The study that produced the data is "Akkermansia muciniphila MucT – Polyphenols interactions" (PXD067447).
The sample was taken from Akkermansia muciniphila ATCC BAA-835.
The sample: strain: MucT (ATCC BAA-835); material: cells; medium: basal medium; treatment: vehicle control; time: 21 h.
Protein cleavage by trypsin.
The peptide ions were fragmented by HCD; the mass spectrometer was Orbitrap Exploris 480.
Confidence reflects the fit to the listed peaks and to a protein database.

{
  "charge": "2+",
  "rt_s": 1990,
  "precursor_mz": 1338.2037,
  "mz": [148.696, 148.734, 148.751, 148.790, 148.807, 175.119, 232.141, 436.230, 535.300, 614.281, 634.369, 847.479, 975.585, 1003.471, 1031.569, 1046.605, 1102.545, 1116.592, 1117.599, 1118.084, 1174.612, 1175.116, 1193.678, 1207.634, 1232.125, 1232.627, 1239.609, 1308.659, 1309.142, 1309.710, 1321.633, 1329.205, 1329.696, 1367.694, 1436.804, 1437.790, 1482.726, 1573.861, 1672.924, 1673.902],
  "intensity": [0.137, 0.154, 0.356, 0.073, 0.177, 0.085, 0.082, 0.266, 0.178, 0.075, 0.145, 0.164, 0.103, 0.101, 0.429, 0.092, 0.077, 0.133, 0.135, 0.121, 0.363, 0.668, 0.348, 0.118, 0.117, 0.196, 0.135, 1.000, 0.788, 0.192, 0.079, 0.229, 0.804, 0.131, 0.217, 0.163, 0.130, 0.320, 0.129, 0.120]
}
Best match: LVDNGDFLEVHKDFAKNVVVGFGR [very strong, 99%]
Formula: C122H187N33O35
Explained intensity: 61%
Bond coverage: 17 of 23
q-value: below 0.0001
From protein: Carboxyl transferase (Amuc_0201, B2UM96)
Position in protein: 294-317
Precursor neutral mass: 2674.393 Da
Order not shown by the fragments: L1-V2, G5-D6, F7-E9, N17-V18, G21-F22
Ion assignments: 175.12 (y1), 232.14 (y2), 436.23 (y4), 535.30 (y5), 614.28 (b6), 634.37 (y6), 847.48 (y8), 975.59 (y9), 1003.47 (b9), 1031.57 (y18^2), 1046.61 (y10), 1102.55 (b10), 1117.60 (y20^2), 1174.61 (y21^2), 1175.12 (y21^2 13C), 1193.68 (y11), 1232.13 (y22^2), 1232.63 (y22^2 13C), 1239.61 (b11), 1329.21 (precursor-H2O^2), 1329.70 (precursor-NH3^2), 1367.69 (b12), 1436.80 (y13), 1482.73 (b13), 1573.86 (y14), 1672.92 (y15)